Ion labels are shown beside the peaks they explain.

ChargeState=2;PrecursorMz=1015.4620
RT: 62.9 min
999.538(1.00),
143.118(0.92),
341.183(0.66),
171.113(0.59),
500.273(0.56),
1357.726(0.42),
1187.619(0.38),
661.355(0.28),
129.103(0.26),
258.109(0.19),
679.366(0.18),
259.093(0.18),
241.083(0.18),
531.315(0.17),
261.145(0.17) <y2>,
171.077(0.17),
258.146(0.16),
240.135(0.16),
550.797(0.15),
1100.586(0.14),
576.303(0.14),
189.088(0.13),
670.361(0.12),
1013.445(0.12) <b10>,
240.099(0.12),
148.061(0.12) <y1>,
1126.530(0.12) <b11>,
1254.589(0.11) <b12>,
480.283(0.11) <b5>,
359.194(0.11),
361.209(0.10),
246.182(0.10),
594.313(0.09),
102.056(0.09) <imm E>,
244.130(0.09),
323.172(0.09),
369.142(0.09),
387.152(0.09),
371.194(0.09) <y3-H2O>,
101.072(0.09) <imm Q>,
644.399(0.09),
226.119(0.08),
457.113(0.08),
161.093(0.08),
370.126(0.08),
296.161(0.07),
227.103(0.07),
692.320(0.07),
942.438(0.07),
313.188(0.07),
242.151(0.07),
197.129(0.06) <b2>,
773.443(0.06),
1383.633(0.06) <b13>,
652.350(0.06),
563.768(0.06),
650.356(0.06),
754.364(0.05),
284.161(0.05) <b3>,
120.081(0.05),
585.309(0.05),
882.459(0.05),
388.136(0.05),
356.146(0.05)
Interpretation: VPSPVSSEDDLQEEEQLE (strong, 90%)
Mods: none
Precursor mass error: +4.1 ppm
Bonds covered: 9 of 17
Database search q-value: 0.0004
Protein: Secretogranin-2 (Scg2, Q03517)
Species: Mus musculus
Measured neutral mass: 2028.909 Da

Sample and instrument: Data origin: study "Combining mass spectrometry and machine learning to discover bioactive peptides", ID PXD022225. This sample is of Mus musculus origin. Peptidome map of seven metabolically active mouse tissues (liver, muscle, ileum, brain, pancreas, epididymal and subcutaneous fat) from four diabetes-research mouse groups: leptin receptor-deficient db/db versus db/+ on C57BL/KS, and C57BL/6J on low-fat versus high-fat diet, with 12 animals per group. The data were used to train a machine learning model that ranks candidate bioactive peptides, some of which were then tested for function. The sample: material: brain; strain: C57BL/KS; genotype: Lepr db/+; health: lean control; time: age 15 weeks. There was no protease digestion in this experiment. Method used for fragmentation: HCD.